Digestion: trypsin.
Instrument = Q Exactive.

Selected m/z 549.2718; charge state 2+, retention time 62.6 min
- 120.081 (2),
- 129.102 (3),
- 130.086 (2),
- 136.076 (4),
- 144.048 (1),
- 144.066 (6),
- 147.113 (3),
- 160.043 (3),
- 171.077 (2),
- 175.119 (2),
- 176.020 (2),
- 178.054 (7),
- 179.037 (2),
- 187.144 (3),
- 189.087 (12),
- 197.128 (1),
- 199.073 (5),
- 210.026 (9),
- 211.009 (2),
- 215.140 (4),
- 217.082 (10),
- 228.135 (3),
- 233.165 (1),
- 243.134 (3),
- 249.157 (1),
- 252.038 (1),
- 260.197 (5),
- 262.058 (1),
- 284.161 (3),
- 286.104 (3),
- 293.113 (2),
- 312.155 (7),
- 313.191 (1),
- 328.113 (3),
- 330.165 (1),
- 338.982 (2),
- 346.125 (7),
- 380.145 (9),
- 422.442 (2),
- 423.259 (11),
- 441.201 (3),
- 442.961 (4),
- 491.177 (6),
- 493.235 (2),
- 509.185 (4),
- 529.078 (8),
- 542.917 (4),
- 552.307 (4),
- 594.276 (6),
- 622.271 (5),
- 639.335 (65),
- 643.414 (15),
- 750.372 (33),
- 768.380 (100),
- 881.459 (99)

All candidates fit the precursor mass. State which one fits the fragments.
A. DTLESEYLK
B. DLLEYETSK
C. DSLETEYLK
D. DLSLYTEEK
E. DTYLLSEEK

A, DTLESEYLK.

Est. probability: 0.99
Peak labels: y6 768.380 | y7 881.459 | y5 639.335 | y6-H2O 750.372 | a2 189.087 | y3 423.259 | b2 217.082 | internal-SEY 380.145 | b3-H2O 312.155 | internal-ESE 346.125 | y2 260.197 | b2-H2O 199.073 | imm. Y 136.076 | y4 552.307 | internal-ESEY 509.185 | internal-TL 215.140 | internal-TL-CO 187.144 | internal-ESE-H2O 328.113 | y1 147.113 | b4-H2O 441.201 | y1-H2O 129.102 | internal-LE 243.134 | internal-EY 293.113 | y1-NH3 130.086 | internal-TL-H2O 197.128 | b3 330.165